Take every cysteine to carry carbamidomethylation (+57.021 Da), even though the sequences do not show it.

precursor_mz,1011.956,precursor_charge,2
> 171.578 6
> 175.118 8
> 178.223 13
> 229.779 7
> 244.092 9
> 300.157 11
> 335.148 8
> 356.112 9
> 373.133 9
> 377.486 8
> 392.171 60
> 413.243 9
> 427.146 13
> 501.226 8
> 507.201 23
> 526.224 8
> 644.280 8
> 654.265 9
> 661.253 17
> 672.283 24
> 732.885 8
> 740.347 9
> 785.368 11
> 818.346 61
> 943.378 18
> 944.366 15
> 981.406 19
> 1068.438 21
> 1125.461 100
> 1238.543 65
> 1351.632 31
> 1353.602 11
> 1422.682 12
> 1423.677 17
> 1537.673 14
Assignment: LDQEDALLGSYPVDDGCR (firm)
Formula: C84H131N23O33S; Matched intensity: 75%; Protein: Tubulin-folding cofactor B (TBCB, Q99426); Position in protein: 67-84; Organism: Homo sapiens; Stretches of unproven order: L1-E4, P12-D14
Marked peaks: y1 (175.118) | int. DQ (244.092) | int. DAL (300.157) | y2 (335.148) | int. DQE (373.133) | y3 (392.171) | y4 (507.201) | b6-18 (654.265) | b6 (672.283) | b7 (785.368) | y7 (818.346) | y8 (981.406) | y9 (1068.438) | y10 (1125.461) | y11 (1238.543) | y12 (1351.632) | y13 (1422.682) | y13 isotope (1423.677) | y14 (1537.673)

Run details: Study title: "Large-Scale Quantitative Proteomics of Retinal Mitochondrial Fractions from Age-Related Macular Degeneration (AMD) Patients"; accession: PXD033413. The analysed material came from Homo sapiens. Recorded for this sample: material: retinal pigment epithelium, organelle-enriched fraction; clinical group: no AMD (Minnesota Grading System stage 1). Digestion was done with trypsin. MS instrument: Orbitrap Fusion Lumos.